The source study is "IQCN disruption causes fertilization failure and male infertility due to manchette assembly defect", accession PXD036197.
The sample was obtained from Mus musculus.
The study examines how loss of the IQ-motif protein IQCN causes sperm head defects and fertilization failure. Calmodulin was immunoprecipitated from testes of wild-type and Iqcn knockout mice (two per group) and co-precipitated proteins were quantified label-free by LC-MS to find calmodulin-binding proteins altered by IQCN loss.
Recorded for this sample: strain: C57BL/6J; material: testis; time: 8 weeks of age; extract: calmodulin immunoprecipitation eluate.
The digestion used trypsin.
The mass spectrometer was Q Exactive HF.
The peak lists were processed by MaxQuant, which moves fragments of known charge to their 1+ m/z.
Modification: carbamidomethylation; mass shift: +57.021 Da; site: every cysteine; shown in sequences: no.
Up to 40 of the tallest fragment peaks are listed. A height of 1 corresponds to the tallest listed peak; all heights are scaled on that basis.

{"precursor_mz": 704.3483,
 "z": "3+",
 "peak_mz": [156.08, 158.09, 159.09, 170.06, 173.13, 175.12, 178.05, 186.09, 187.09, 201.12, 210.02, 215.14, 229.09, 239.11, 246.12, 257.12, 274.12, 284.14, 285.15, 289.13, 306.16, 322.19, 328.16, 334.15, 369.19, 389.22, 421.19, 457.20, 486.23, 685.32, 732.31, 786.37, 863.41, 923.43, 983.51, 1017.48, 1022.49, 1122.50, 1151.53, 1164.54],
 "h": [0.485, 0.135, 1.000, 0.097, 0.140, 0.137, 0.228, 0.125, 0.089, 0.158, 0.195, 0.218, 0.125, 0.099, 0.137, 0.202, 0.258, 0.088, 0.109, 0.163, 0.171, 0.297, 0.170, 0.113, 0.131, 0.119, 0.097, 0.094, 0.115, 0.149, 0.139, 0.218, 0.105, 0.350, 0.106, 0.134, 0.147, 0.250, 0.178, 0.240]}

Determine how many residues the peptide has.
Its length is 18 residues.

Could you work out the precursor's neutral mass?
In daltons, 2110.023, from (m/z − 1.00728) × 3.

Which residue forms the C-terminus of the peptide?
Histidine (H).

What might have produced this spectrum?
ISWFVNNVEVHTAQTQTH
Assignment confidence: near certain, 99%

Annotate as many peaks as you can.
159.09  imm. W
156.08  y1
923.43  y8
274.12  internal SW
786.37  y7
257.12  y2
1151.53  y10
328.16  internal VNN
201.12  b2
685.32  y6
1022.49  y9
173.13  a2
246.12  internal SW-CO
369.19  b3-H2O
229.09  internal NN
486.23  y4
334.15  y6-H2O(2+)
239.11  y2-H2O
421.19  internal SWF
457.20  internal NNVE

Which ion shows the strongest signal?
Ion imm. W is the peak at m/z 159.09: the immonium ion of tryptophan.